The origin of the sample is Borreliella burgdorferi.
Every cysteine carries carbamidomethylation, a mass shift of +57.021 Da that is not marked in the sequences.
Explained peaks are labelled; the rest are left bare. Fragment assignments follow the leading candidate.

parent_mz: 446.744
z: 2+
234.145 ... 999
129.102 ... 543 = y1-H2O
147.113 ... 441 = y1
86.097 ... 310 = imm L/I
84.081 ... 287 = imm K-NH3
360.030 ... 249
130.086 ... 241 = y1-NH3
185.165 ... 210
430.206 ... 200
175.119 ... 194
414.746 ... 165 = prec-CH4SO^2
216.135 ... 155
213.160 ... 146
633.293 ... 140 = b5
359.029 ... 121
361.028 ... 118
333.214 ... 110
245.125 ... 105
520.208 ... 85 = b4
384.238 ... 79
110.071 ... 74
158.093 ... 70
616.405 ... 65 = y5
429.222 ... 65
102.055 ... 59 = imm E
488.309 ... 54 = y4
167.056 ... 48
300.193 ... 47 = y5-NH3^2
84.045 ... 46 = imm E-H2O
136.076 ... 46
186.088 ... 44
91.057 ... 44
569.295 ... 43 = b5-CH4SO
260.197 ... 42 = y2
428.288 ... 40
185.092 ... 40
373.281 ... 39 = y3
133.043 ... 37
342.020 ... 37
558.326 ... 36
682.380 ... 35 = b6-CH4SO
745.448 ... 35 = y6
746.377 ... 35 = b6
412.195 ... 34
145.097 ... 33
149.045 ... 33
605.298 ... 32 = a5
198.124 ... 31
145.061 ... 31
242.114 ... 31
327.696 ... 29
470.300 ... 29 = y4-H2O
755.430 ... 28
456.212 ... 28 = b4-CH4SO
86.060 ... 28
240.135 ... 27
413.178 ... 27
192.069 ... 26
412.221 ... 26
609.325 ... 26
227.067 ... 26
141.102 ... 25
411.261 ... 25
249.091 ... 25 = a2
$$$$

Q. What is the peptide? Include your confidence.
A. {"M[Oxidation]EKDLIK": 0.99}